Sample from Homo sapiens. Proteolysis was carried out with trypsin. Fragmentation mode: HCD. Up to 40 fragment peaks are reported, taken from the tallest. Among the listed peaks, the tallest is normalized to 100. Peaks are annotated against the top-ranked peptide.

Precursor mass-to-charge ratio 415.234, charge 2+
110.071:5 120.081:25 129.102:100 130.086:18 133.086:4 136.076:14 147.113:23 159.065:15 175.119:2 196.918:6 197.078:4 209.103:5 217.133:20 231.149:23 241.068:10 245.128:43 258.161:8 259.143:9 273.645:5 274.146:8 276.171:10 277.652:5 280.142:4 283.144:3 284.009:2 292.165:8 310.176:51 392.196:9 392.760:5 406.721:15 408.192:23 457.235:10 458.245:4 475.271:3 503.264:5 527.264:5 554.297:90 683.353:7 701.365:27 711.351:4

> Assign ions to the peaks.
120.081 [immonium F]; 129.102 [y1-H2O+]; 130.086 [y1-NH3+]; 136.076 [immonium Y]; 147.113 [y1+]; 217.133 [internal-FP-CO]; 245.128 [internal-FP]; 258.161 [b2-H2O+]; 259.143 [b2-NH3+]; 276.171 [b2+]; 277.652 [y4++]; 292.165 [y2-H2O+]; 310.176 [y2+]; 392.196 [internal-FPF]; 406.721 [precursor-NH3++]; 408.192 [internal-PFY]; 503.264 [b4-NH3+]; 554.297 [y4+]; 683.353 [b5+]; 701.365 [y5+]

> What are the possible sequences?
- KFPFYK | probable, 95%